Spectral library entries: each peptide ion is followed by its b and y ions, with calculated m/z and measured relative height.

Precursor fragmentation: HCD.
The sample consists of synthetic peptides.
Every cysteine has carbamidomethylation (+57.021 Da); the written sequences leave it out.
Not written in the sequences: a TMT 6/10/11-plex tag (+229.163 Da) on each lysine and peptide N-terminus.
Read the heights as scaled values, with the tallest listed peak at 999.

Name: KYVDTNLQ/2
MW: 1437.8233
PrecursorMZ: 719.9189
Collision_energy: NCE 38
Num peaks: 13
147.076 200 y1
260.160 90 y2
482.797 779 b4^2
533.321 280 b5^2
587.428 90 b1
590.342 999 b6^2
646.884 180 b7^2
750.491 40 b2
849.560 30 b3
964.587 100 b4
1065.635 20 b5
1179.677 100 b6
1292.761 10 b7

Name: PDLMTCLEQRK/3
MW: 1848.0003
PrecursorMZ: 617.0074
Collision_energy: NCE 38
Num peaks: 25
266.692 30 y2^2
330.721 999 y3^2
376.276 679 y1
395.243 30 y4^2
442.250 839 b2
451.785 50 y5^2
531.800 50 y6^2
532.377 40 y2
555.334 370 b3
582.324 130 y7^2
647.844 150 y8^2
660.435 100 y3
686.374 340 b4
704.386 789 y9^2
737.373 90 b10^2
761.900 110 y10^2
787.422 180 b5
789.478 40 y4
902.562 40 y5
947.453 220 b6
1060.537 90 b7
1062.593 70 y6
1163.640 90 y7
1189.579 150 b8
1294.681 40 y8

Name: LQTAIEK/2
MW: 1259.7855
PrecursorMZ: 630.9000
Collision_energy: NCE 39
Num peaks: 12
343.254 999 b1
376.276 869 y1
471.313 729 b2
505.318 629 y2
572.361 420 b3
618.402 440 y3
643.398 659 b4
689.440 380 y4
756.482 360 b5
790.487 370 y5
885.524 260 b6
918.546 340 y6